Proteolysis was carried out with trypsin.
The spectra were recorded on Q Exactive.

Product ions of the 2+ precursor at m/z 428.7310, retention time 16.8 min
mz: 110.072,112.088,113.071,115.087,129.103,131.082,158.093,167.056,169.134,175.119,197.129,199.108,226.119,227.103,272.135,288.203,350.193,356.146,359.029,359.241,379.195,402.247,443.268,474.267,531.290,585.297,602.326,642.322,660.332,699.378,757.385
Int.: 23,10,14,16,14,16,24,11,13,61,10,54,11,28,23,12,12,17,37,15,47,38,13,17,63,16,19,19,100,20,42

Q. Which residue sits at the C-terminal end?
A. Arginine, written R.

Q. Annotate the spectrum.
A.
| m/z | ion |
|---|---|
| 112.088 | immonium R-NH3 |
| 158.093 | y1-NH3 |
| 169.134 | a2 |
| 175.119 | y1 |
| 197.129 | b2 |
| 199.108 | int(PE-CO) |
| 227.103 | int(PE) |
| 272.135 | y2-NH3 |
| 356.146 | int(PEE) |
| 379.195 | y6++ |
| 402.247 | y3 |
| 531.290 | y4 |
| 642.322 | y5-H2O |
| 660.332 | y5 |
| 757.385 | y6 |

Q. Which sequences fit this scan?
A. VPEEINR
ID confidence: near certain

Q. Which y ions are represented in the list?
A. y1, y3, y4, y5 and y6.

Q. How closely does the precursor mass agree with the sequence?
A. By calculation the m/z is 428.7298, which means an error of +2.8 ppm.

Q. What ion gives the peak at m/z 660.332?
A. Ion: y5. m/z: 660.332. Corresponds to the last 5 residues (EEINR), charge 1+.